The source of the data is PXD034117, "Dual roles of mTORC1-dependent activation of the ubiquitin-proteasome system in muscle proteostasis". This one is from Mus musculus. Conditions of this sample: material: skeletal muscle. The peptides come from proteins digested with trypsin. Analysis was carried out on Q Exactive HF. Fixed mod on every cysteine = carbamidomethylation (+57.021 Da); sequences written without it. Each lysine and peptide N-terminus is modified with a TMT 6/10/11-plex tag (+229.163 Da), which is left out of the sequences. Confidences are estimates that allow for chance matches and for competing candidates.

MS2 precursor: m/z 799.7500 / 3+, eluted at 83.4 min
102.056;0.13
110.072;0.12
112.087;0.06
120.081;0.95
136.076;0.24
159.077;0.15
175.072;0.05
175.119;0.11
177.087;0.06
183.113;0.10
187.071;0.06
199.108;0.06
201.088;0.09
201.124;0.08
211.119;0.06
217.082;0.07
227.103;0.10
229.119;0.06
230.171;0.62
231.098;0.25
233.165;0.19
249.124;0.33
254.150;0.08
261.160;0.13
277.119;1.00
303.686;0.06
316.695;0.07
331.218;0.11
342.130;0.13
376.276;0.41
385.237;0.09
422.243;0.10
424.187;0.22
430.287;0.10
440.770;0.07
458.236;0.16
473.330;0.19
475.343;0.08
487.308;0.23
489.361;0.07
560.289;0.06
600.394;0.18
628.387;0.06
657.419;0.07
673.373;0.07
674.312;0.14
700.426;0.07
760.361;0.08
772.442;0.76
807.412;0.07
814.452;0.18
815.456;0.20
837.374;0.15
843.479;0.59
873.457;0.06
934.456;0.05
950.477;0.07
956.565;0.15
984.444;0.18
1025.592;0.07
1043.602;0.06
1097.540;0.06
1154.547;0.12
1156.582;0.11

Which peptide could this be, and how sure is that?
TVGLGDAISAEGLFYSEARPD
Conf.: 90%
Competing matches: none

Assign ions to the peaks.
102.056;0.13 [imm(E)]
110.072;0.12 [?]
112.087;0.06 [imm(R-NH3)]
120.081;0.95 [imm(F)]
136.076;0.24 [imm(Y)]
159.077;0.15 [internal SA]
175.072;0.05 [?]
175.119;0.11 [?]
177.087;0.06 [?]
183.113;0.10 [internal IS-H2O]
187.071;0.06 [internal DA]
199.108;0.06 [?]
201.088;0.09 [internal AE]
201.124;0.08 [internal IS]
211.119;0.06 [?]
217.082;0.07 [internal SE]
227.103;0.10 [?]
229.119;0.06 [?]
230.171;0.62 [cleaved tag]
231.098;0.25 [y2+]
233.165;0.19 [internal LF-CO]
249.124;0.33 [?]
254.150;0.08 [?]
261.160;0.13 [internal LF]
277.119;1.00 [?]
303.686;0.06 [?]
316.695;0.07 [?]
331.218;0.11 [b1+]
342.130;0.13 [?]
376.276;0.41 [?]
385.237;0.09 [?]
422.243;0.10 [?]
424.187;0.22 [?]
430.287;0.10 [b2+]
440.770;0.07 [?]
458.236;0.16 [y4+]
473.330;0.19 [?]
475.343;0.08 [?]
487.308;0.23 [b3+]
489.361;0.07 [?]
560.289;0.06 [?]
600.394;0.18 [b4+]
628.387;0.06 [?]
657.419;0.07 [b5+]
673.373;0.07 [?]
674.312;0.14 [y6+]
700.426;0.07 [?]
760.361;0.08 [?]
772.442;0.76 [b6+]
807.412;0.07 [?]
814.452;0.18 [?]
815.456;0.20 [?]
837.374;0.15 [y7+]
843.479;0.59 [b7+]
873.457;0.06 [?]
934.456;0.05 [?]
950.477;0.07 [?]
956.565;0.15 [b8+]
984.444;0.18 [y8+]
1025.592;0.07 [b9-H2O+]
1043.602;0.06 [b9+]
1097.540;0.06 [?]
1154.547;0.12 [y10+]
1156.582;0.11 [?]

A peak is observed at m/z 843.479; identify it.
m/z 843.479 = b7+; the first 7 residues (TVGLGDA), charge 1+.